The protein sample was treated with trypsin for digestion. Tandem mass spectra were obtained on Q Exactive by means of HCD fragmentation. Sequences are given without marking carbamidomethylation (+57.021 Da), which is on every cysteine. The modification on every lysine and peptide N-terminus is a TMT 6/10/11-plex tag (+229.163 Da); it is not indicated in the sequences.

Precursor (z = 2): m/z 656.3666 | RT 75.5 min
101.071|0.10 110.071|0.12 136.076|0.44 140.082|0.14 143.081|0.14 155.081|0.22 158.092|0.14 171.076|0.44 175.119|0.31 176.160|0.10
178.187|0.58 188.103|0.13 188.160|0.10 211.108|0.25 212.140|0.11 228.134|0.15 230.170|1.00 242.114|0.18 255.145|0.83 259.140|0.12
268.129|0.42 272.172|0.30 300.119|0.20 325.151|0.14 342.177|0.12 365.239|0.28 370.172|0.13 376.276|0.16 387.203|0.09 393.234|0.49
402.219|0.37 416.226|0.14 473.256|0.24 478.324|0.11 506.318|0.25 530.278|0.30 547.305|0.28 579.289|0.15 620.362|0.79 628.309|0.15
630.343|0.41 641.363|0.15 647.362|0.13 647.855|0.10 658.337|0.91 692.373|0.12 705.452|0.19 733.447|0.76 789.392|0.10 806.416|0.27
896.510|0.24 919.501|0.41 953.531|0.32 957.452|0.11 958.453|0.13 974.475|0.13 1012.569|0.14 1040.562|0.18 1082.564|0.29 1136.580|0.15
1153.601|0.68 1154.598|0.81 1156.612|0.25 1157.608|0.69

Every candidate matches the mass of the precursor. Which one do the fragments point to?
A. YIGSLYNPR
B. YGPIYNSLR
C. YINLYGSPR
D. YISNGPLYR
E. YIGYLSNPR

Which one? C, YINLYGSPR.

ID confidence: probable, 95%
Lower-ranked matches: YLNLYGSPR - outside chance, 5%
Identified fragments (first sequence): 175.119 [y1], 272.172 [y2], 416.226 [y4], 579.289 [y5], 692.373 [y6], 806.416 [y7], 919.501 [y8], 393.234 [b1], 506.318 [b2], 620.362 [b3], 733.447 [b4], 896.510 [b5], 953.531 [b6], 1040.562 [b7], 158.092 [y1-NH3], 255.145 [y2-NH3], 342.177 [y3-NH3], 789.392 [y7-NH3], 365.239 [a1], 478.324 [a2], 705.452 [a4], 1012.569 [a7], 647.362 [prec-H2O++], 647.855 [prec-NH3++], 242.114 [internal GSP], 136.076 [Y immonium], 230.170 [tag ion]